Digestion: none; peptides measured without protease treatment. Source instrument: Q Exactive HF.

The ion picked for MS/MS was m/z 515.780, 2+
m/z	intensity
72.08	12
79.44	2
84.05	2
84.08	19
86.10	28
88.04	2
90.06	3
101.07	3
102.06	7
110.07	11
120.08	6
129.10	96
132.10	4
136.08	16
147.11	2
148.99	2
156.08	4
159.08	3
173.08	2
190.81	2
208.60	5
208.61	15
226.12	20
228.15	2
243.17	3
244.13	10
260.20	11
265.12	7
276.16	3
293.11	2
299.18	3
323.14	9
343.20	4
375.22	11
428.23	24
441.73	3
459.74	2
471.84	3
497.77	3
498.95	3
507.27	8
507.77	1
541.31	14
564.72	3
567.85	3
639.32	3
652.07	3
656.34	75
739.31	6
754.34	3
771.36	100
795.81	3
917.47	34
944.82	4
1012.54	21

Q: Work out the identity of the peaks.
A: 84.05 E-18 immonium, 84.08 K-17 immonium, 86.10 L/I immonium, 88.04 D immonium, 102.06 E immonium, 132.10 y1, 228.15 b2, 243.17 y2-17, 244.13 int DK, 260.20 y2, 299.18 b3, 375.22 y3, 428.23 b4, 507.27 precursor-17^2, 541.31 b5, 639.32 b6-17, 656.34 b6, 754.34 b7-17, 771.36 b7

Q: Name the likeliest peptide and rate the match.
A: RAAEIDDKL (prob. 99%)

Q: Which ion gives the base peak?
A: For m/z 771.36, the assignment is b7: the first 7 residues (RAAEIDD), charge 1+.

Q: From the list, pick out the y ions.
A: y1, y2 and y3.